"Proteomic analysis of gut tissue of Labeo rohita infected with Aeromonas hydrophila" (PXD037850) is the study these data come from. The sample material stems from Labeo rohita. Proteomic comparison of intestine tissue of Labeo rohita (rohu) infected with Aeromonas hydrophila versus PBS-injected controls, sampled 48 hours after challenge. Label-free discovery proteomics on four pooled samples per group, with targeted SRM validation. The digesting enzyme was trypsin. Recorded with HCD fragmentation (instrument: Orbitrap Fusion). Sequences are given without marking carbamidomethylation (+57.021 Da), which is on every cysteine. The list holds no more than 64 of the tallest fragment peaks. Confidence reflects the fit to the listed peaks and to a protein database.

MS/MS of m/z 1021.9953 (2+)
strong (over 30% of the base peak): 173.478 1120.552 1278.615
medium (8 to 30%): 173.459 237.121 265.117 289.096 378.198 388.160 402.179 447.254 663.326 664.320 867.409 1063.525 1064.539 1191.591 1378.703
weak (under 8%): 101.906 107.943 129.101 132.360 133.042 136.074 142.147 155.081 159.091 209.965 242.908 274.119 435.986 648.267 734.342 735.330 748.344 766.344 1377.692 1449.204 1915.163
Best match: TYICQVSAGPVGFSEAQTK
Reliability: 99%
Elemental formula: C89H139N23O30S
Calculated monoisotopic mass: 2041.9779 Da
Mass error: -0.9 ppm
Matched intensity: 56%
Bond coverage: 10 of 18
From protein: Basal cell adhesion molecule-like isoform X2 (ROHU_030831, A0A498LRE4)
Taxon: Labeo rohita
Precursor neutral mass: 2041.976 Da
Peak annotations:
129.10 → y1-18
133.04 → immonium C(cam)
136.07 → immonium Y
155.08 → int. GP
237.12 → a2
265.12 → b2
274.12 → int. IC
289.10 → int. CQ
378.20 → b3
388.16 → int. CQV
402.18 → int. ICQ
447.25 → y4
648.27 → b5-18
663.33 → y6
867.41 → y8
1063.53 → y10
1120.55 → y11
1191.59 → y12
1278.62 → y13
1377.69 → y14
1378.70 → y14 isotope